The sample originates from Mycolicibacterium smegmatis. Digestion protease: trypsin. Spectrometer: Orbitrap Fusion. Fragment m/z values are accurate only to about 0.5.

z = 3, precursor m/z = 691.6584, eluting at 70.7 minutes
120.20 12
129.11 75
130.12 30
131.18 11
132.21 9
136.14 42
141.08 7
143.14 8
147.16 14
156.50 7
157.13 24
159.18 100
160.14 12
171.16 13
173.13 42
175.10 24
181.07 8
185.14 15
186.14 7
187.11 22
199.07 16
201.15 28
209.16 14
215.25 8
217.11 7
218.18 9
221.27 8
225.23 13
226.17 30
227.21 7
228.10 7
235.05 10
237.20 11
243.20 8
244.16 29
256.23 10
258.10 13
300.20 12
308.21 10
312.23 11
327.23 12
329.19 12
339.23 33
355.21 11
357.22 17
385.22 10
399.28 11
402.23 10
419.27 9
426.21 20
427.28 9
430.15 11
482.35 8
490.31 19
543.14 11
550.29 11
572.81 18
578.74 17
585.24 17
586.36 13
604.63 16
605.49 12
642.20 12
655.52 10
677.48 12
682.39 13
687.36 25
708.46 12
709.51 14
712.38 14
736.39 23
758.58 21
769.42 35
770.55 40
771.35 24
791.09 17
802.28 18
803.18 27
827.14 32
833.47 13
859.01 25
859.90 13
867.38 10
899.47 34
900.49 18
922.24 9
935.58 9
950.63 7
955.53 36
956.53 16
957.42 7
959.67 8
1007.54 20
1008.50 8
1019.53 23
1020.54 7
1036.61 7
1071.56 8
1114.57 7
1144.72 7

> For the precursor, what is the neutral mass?
Taking the proton mass 1.00728 off the m/z and then multiplying by 3 gives 2071.953 Da.

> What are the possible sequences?
GVSLIGEFNHWGGNDAPM[Oxidation]R
Confidence: 0.99
Next best: none

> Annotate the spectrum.
immonium F 120.20 | a2+ 129.11 | b2+ 157.13 | immonium W 159.18 | y1+ 175.10 | b3-H2O+ 226.17 | b3+ 244.16 | b4-H2O+ 339.23 | b4+ 357.22 | y3-NH3+ or b8++ 402.23 | y3+ 419.27 | y4+ 490.31 | y10++ 578.74 | y12++ 709.51 | y14++ 802.28 | y8+ 833.47 | y15++ 859.01 | b9-H2O+ 899.47 | b9-H2O+ M+1 900.49 | y9+ 1019.53 | y9+ M+1 1020.54 | b10-H2O+ 1036.61

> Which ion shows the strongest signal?
The peak at m/z 159.18 is immonium W: the immonium ion of tryptophan.

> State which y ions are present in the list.
y1, y3, y4, y8, y9, y10, y12, y14 and y15.